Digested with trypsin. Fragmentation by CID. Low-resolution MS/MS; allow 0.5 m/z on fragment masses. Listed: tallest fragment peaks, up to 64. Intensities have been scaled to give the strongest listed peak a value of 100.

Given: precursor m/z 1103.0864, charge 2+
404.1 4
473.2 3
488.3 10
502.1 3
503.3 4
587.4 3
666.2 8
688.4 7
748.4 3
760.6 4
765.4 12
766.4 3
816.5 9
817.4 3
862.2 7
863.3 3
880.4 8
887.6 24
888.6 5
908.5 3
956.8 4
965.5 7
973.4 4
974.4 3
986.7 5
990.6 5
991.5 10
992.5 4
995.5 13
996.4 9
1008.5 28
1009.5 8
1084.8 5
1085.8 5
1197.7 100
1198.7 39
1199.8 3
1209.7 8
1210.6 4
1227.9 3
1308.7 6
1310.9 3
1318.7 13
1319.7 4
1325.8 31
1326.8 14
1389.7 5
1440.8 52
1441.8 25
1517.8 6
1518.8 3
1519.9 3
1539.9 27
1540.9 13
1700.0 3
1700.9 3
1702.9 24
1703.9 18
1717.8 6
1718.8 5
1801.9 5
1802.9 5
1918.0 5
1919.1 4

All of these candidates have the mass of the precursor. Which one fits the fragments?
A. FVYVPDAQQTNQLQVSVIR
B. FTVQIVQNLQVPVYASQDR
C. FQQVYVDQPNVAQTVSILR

C - FQQVYVDQPNVAQTVSILR. Matching b and y ions: 1 for A, 5 for B and 24 for C.

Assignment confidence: 0.99
Marked peaks:
- b3, 404.1
- y4, 488.3
- b4, 503.3
- y5, 587.4
- b5, 666.2
- y6, 688.4
- b6-NH3, 748.4
- b6, 765.4
- b6 isotope, 766.4
- y7, 816.5
- y7 isotope, 817.4
- b7, 880.4
- y8, 887.6
- y8 isotope, 888.6
- y17++, 965.5
- y9, 986.7
- b8-H2O, 990.6
- b8-NH3, 991.5
- b8-NH3 isotope, 992.5
- b8, 1008.5
- b8 isotope, 1009.5
- y11, 1197.7
- y11 isotope, 1198.7
- y12-NH3, 1308.7
- b11, 1318.7
- b11 isotope, 1319.7
- y12, 1325.8
- y12 isotope, 1326.8
- b12, 1389.7
- y13, 1440.8
- y13 isotope, 1441.8
- b13, 1517.8
- b13 isotope, 1518.8
- y14, 1539.9
- y14 isotope, 1540.9
- b15-H2O, 1700.0
- y15, 1702.9
- y15 isotope, 1703.9
- b15, 1717.8
- b15 isotope, 1718.8
- y16, 1801.9
- y16 isotope, 1802.9
- b17, 1918.0
- b17 isotope, 1919.1